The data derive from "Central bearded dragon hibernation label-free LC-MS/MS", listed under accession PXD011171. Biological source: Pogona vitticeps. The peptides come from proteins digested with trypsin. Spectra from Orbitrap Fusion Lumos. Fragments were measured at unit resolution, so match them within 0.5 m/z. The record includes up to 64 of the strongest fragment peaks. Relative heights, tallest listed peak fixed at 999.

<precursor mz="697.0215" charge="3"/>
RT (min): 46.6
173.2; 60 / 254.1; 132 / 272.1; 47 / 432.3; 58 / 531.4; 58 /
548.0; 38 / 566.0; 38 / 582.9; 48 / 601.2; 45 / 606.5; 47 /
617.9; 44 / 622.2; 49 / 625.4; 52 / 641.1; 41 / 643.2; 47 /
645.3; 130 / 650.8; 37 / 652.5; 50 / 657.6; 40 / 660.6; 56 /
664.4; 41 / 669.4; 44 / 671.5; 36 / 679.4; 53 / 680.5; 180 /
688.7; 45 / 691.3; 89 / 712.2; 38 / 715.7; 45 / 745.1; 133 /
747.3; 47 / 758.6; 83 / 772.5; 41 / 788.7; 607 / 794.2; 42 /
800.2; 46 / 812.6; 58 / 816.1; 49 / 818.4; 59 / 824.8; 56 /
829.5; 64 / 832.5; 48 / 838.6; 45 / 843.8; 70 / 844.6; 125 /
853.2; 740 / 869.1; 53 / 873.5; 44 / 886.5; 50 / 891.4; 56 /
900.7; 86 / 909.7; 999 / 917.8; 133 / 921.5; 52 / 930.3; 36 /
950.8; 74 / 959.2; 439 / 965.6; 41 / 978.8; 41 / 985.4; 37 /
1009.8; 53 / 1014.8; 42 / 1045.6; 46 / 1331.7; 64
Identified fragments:
432.3 y4
531.4 y5 +V
645.3 y6 +N
758.6 y7 +I
1045.6 y10 +ESA
680.5 y13(2+) +GTR
745.1 y14(2+) +E
788.7 y15(2+) +S
853.2 y16(2+) +E
909.7 y17(2+) +L
959.2 y18(2+) +V
1009.8 y19(2+) +T
173.2 b2 +AT
1331.7 b13
812.6 y8-NH3
844.6 y16-NH3(2+)
900.7 y17-H2O(2+)
254.1 b3-H2O
691.3 p-H2O(3+)
ID: ATVLESEGTRESAINVAEGR
Reliability: confident, 99%
Modified residues: none
Elemental formula: C85H145N27O34
Monoisotopic mass: 2088.0447 Da
Bonds covered: 12 of 19
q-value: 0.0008
Protein match: Stomatin-like protein 2, mitochondrial (STOML2, A0ABM5FUT6)
Position in protein: 247-266
Species: Pogona vitticeps
Observed mass: 2088.043 Da